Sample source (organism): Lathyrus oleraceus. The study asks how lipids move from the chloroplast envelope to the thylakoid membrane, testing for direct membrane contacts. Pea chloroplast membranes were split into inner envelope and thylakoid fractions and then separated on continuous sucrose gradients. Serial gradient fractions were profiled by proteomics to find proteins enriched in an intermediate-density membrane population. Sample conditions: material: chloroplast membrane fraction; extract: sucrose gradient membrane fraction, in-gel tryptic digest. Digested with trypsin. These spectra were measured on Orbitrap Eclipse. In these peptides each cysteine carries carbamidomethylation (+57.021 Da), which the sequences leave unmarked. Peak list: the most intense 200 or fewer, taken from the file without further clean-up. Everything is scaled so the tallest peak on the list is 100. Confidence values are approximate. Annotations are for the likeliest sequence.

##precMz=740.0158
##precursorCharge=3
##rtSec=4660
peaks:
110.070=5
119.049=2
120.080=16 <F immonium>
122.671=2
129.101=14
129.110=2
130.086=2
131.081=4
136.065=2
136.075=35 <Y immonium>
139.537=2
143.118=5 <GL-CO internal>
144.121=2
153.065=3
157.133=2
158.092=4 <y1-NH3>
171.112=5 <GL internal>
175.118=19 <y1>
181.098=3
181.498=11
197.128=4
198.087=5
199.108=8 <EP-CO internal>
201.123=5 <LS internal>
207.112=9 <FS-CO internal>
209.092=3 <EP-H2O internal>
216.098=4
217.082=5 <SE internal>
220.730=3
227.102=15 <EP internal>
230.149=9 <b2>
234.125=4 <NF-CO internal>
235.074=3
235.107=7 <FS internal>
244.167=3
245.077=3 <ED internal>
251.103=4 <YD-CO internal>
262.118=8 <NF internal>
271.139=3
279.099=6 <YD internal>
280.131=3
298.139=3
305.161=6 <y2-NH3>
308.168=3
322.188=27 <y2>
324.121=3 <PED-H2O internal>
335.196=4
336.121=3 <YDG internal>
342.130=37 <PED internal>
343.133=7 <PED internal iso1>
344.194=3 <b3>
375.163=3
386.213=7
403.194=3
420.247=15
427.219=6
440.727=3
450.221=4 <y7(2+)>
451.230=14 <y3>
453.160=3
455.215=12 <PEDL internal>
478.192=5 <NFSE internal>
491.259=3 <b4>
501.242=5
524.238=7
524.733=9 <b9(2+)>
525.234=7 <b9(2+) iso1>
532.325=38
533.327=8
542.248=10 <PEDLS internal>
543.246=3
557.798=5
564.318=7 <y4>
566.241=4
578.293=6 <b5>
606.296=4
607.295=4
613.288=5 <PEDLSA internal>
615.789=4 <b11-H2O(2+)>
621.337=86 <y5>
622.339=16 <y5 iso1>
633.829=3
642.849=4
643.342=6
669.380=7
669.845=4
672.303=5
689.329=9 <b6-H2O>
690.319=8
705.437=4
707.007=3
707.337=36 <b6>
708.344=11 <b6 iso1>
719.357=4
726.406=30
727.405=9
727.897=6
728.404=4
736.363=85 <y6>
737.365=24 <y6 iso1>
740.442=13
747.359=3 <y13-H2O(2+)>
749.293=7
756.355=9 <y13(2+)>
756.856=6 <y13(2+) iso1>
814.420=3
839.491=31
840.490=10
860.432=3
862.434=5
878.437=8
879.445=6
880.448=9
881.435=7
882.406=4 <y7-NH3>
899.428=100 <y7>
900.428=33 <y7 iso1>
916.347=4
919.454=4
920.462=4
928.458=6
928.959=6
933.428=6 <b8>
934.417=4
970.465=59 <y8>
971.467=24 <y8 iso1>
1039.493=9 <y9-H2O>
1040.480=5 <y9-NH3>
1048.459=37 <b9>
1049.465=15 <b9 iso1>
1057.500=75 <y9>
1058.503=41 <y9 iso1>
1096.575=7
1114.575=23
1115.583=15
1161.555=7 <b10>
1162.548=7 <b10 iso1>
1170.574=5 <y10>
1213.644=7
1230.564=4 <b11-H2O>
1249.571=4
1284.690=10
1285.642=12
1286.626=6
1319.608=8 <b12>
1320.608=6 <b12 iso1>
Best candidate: TKNFSEPEDLSAYDGLEFR
Certainty: 99%
Close rivals: none
Chemical formula: C98H144N24O35; Theoretical neutral mass: 2217.0226 Da; Matched intensity: 67%; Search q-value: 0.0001